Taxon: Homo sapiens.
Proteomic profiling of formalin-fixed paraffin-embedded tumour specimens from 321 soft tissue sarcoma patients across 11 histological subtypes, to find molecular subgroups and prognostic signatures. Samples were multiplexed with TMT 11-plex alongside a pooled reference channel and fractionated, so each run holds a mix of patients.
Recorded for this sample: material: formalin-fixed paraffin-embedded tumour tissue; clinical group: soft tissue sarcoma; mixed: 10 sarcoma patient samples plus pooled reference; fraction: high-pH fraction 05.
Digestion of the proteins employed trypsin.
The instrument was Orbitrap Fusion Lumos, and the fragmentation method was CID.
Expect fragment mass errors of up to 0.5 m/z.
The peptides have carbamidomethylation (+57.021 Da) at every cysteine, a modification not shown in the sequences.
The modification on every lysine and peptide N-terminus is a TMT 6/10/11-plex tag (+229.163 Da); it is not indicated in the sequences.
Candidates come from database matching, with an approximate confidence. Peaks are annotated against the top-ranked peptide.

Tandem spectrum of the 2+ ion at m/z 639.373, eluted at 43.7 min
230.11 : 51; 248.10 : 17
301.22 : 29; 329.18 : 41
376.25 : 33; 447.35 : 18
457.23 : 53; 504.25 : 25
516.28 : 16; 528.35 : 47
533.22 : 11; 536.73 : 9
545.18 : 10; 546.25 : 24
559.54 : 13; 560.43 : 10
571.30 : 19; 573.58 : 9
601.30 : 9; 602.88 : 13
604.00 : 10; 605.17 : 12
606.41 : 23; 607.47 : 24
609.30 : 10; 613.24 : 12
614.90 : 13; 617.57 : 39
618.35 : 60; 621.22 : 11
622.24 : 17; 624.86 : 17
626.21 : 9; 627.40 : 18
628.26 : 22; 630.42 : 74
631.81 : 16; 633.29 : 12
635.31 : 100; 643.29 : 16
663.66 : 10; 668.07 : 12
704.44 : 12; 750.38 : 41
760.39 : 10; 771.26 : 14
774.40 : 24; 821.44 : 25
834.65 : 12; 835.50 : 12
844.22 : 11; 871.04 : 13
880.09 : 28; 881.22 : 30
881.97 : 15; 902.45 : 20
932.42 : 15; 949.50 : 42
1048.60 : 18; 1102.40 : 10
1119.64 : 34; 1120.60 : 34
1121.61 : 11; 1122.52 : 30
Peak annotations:
y1 +K 376.25
y2 +A 447.35
y3 +G 504.25
y4 +M 635.31
y5 +N(+0.98) 750.38
y6 +A 821.44
y7 +Q 949.50
b1 +V 329.18
b2 +Q 457.23
b3 +A 528.35
b4 +N(+0.98) 643.29
b5 +M 774.40
b7 +GA 902.45
y4-17 618.35
y7-17 932.42
a1 301.22
precursor-18^2 630.42
Candidate: VQAN(+0.98)MGAK, probability 99%
Modified residues: deamidation on N4; Monoisotopic mass: 1276.7215 Da; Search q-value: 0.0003; Organism: Homo sapiens; Order not shown by the fragments: none